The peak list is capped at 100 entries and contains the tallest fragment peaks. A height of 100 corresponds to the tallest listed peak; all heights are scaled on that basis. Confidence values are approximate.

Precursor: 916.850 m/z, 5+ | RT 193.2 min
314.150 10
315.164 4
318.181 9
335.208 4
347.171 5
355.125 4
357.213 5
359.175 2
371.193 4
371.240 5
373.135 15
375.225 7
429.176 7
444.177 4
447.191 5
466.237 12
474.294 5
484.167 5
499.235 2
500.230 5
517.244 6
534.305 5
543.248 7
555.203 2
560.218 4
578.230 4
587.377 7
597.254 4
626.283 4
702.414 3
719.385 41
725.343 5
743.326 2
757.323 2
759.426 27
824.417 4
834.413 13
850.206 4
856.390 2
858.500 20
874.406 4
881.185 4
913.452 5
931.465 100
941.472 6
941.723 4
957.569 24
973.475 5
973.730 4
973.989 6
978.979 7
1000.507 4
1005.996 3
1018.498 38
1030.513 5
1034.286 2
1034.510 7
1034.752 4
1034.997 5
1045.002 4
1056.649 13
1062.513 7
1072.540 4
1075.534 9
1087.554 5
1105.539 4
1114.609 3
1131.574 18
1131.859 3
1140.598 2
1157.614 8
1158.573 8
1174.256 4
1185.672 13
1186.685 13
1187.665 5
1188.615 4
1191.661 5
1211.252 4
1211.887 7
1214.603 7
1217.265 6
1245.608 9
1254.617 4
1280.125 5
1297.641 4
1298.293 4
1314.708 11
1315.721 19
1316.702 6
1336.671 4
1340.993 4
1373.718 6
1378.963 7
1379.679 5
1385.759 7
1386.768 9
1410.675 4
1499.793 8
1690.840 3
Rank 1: VFAQNEEIQEMAQNKFIMLNLMHETTDKNLSPDGQYVPR picked at isotope +1 [0.85]
Modified residues: none
Share of listed intensity explained: 42%
Organism: Homo sapiens
Precursor neutral mass: 4579.214 Da (M+1 peak)
Order taken from the database: V1-A3, Q4-E6, E10-M11, A12-F16, L19-M22, H23-E24, T25-D27, G34-Q35, V37-R39
Annotated peaks: 931.465 = b8, 719.385 = y6, 1018.498 = y9, 1131.574 = y10, 373.135 = int. NEE, 834.413 = y7, 466.237 = y8 2+, 318.181 = b3, 1245.608 = y11, 1214.603 = y21 2+, 978.979 = y17 2+, 1373.718 = y12, 1280.125 = y22 2+, 1087.554 = y28 3+, 913.452 = b8-H2O, 534.305 = y4, 371.240 = y3, 347.171 = int. FAQ, 355.125 = int. NEE-H2O, 1297.641 = y33 3+, 1254.617 = y32 3+, 371.193 = int. EIQ, 1174.256 = y30 3+, 1336.671 = y23 2+, 1690.840 = y15, 359.175 = int. MLN

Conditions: Organism(s): Homo sapiens. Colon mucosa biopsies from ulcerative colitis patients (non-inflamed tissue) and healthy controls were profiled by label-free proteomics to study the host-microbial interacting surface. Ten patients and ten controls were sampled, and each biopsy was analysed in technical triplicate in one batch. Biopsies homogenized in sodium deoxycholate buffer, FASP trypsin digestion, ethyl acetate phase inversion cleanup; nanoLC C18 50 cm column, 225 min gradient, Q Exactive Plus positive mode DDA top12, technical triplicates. Sample conditions: material: colon mucosa biopsy (sigmoid); clinical group: ulcerative colitis (non-inflamed tissue); method: nanoLC C18, Q Exactive Plus, positive DDA, label-free. Cleavage enzyme: trypsin. Precursor fragmentation: HCD.